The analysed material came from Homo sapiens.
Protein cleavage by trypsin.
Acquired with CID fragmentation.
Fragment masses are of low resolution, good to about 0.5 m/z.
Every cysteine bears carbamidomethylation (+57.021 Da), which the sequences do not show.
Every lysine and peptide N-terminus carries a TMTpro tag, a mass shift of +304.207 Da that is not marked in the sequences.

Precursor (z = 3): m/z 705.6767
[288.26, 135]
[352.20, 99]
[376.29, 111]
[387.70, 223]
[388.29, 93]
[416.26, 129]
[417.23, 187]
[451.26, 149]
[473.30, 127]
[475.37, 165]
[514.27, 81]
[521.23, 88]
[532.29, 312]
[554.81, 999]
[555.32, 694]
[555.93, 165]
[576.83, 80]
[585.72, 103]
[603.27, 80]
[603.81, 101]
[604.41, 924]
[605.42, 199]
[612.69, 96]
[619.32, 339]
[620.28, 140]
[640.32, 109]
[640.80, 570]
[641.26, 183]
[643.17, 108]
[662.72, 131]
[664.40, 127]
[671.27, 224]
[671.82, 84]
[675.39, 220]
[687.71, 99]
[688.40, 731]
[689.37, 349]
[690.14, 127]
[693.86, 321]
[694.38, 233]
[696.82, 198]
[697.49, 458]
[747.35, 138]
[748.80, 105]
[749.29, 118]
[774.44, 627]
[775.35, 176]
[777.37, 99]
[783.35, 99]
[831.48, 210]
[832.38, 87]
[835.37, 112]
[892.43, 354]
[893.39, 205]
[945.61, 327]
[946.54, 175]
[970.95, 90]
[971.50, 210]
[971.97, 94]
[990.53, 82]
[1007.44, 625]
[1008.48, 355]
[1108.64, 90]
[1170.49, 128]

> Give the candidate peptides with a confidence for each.
AVEVAGNYDGESSDELR (confident)

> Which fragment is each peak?
288.26 is y2, 376.29 is b1, 417.23 is y3, 475.37 is b2, 514.27 is y4-H2O, 532.29 is y4, 554.81 is b8^2, 576.83 is y10-H2O^2, 585.72 is y10^2, 603.27 is b9-H2O^2, 604.41 is b3, 605.42 is b3 isotope, 619.32 is y5, 620.28 is y5 isotope, 640.80 is b10^2, 671.27 is y12^2, 748.80 is b12^2, 774.44 is b5, 775.35 is b5 isotope, 783.35 is b13-H2O^2, 831.48 is b6, 832.38 is b6 isotope, 835.37 is y7, 892.43 is y8, 893.39 is y8 isotope, 945.61 is b7, 946.54 is b7 isotope, 970.95 is b16^2, 1007.44 is y9, 1008.48 is y9 isotope, 1108.64 is b8, 1170.49 is y10

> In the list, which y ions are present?
y2, y3, y4, y5, y7, y8, y9, y10 and y12.

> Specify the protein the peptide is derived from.
Serine-protein kinase ATM (ATM, Q13315), residues 2364 to 2380.